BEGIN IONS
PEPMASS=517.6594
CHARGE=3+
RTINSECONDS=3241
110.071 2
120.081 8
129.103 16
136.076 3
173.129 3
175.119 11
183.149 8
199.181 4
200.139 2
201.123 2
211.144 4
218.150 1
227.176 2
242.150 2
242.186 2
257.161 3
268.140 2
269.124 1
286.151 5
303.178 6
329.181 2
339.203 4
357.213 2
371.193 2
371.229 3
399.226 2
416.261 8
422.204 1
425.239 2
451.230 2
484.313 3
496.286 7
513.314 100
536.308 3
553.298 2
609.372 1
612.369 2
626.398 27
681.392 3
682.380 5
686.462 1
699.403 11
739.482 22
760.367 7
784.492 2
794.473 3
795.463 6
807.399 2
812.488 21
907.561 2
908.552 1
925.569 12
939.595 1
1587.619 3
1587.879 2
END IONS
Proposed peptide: IKEIQSLIIPIQR
Certainty: probable, 90%
Other possibilities: KIEIQSLIIPIQR (unlikely, 5%)
These differ by one swap of neighbours.
PTMs: none
Chemical formula: C71H127N19O19
Mass error: +0.5 ppm
Share of listed intensity explained: 83%
Bonds covered: 11 of 12
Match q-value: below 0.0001
Observed mass: 1549.956 Da
Stretches of unproven order: I1-K2
Explained peaks for the first candidate: y1 (175.119) | y2 (303.178) | y3 (416.261) | y4 (513.314) | y4^2+ (257.161) | y5 (626.398) | y6 (739.482) | y8 (939.595) | b2 (242.186) | b3 (371.229) | b4 (484.313) | b5 (612.369) | b6 (699.403) | b7 (812.488) | b8 (925.569) | y2-NH3 (286.151) | y4-NH3 (496.286) | y5-NH3 (609.372) | b6-H2O (681.392) | b6-NH3 (682.380) | b7-H2O (794.473) | b7-NH3 (795.463) | b8-H2O (907.561) | b8-NH3 (908.552) | a7 (784.492) | int(SL-CO) (173.129) | int(IP-CO) (183.149) | int(LI-CO) (199.181) | int(SL) (201.123) | int(IP) (211.144) | int(LI) (227.176) | int(IQ) (242.150) | int(IQS) (329.181) | int(PIQ) (339.203) | int(EIQ) (371.193)

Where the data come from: Sample organism: Schistosoma mansoni. Sample conditions: material: esophageal fragment; time: adult, 45 days after mouse infection. Protease used: trypsin.